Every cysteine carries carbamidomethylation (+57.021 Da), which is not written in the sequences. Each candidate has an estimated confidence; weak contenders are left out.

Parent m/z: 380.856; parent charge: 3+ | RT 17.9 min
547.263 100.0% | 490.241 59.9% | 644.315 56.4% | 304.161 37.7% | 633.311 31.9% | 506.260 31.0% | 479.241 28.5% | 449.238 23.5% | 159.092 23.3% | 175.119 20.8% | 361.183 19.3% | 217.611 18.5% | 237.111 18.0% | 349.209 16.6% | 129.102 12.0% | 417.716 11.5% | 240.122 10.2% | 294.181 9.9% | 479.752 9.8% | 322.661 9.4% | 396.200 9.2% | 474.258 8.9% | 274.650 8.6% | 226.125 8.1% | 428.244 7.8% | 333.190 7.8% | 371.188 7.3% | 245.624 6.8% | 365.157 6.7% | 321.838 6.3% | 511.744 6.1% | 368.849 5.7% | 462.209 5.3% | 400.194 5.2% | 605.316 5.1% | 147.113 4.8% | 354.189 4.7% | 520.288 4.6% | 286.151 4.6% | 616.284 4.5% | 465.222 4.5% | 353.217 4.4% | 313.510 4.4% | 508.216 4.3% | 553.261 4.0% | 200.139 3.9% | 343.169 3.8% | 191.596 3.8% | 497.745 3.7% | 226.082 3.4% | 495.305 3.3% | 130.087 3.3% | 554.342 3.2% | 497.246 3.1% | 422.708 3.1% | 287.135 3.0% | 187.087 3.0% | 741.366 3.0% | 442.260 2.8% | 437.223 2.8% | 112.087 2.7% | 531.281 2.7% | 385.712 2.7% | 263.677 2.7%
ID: ENRPPGWER
Confidence: 99%
Molecular formula: C49H73N17O15 | Intensity explained: 62% | Residues the ladder does not order: none
Fragment ions:
112.09  Imm-R-NH3
159.09  Imm-W
175.12  y1
191.60  b3-H2O++
226.08  b2-H2O
237.11  y3-NH3++
240.12  b4-H2O++
245.62  y3++
286.15  y2-H2O
287.14  y2-NH3
304.16  y2
322.66  y5++
371.19  y6++
400.19  b3
449.24  y7++
490.24  y3
497.25  b4
497.75  y8-NH3++
506.26  y8++
547.26  y4
633.31  b6-H2O
644.32  y5
741.37  y6

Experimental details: Recorded for this sample: run type: standard. The data were collected using HCD fragmentation. Source: synthetic peptides.